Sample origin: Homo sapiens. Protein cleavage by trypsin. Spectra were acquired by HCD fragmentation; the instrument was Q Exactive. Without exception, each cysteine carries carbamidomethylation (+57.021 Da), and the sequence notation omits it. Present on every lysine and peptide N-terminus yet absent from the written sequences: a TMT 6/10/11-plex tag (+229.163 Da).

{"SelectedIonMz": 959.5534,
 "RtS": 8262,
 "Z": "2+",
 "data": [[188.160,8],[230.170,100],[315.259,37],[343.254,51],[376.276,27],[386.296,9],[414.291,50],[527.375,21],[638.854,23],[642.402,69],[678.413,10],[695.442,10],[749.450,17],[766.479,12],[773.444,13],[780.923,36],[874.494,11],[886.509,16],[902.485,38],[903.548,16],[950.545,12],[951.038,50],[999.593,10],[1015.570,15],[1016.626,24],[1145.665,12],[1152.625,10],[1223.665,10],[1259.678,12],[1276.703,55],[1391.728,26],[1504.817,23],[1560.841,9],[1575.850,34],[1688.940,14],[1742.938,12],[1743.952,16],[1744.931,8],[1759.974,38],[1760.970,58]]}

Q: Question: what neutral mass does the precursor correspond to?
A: Mass (neutral) 1917.092 Da, computed as (m/z − 1.00728) × 2.

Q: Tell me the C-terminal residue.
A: K, that is, lysine.

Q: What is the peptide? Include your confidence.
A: LALDMEIHAYRK
Probability correct: 99%
Other possibilities: n/a

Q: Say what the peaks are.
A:
- 230.170: intact tag
- 315.259: a1
- 343.254: b1
- 376.276: y1
- 386.296: a2
- 414.291: b2
- 527.375: b3
- 638.854: y8^2
- 642.402: b4
- 678.413: y3-17
- 695.442: y3
- 749.450: y4-17
- 766.479: y4
- 773.444: b5
- 874.494: a6
- 886.509: y5-17
- 902.485: b6
- 950.545: parent-18^2
- 951.038: parent-17^2
- 999.593: y6-17
- 1015.570: b7
- 1016.626: y6
- 1145.665: y7
- 1152.625: b8
- 1223.665: b9
- 1259.678: y8-17
- 1276.703: y8
- 1391.728: y9
- 1504.817: y10
- 1575.850: y11